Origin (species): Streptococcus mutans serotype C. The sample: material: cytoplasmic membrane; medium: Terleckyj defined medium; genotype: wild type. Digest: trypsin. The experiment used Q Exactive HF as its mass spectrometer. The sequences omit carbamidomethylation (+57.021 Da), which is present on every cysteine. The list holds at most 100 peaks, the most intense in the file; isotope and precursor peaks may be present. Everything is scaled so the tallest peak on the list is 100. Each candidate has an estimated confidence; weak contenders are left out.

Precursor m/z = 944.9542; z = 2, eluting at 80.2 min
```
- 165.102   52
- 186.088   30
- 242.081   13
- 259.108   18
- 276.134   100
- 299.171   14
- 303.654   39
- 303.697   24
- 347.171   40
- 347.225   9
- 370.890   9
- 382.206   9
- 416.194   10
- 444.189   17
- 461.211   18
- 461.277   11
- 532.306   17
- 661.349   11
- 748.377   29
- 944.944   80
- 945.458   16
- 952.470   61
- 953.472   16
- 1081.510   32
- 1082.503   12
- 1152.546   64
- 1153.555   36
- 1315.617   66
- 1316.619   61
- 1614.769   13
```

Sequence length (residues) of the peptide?
A total of 17 residues.

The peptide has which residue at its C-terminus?
K, that is, lysine.

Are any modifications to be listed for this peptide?
The answer is no.

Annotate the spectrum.
347.23 is y3, 532.31 is y5, 661.35 is y6, 748.38 is y7, 952.47 is y9, 1081.51 is y10, 1152.55 is y11, 1315.62 is y12, 276.13 is b2, 347.17 is b3, 461.21 is b4, 259.11 is b2-NH3, 444.19 is b4-NH3, 186.09 is internal AN, 299.17 is internal ANI, 953.47 is y9 13C, 1082.50 is y10 13C, 1153.56 is y11 13C, 1316.62 is y12 13C

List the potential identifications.
FQANIYAEGFSEANLSK
Match confidence: 0.99

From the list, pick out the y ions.
y3, y5, y6, y7, y9, y10, y11 and y12.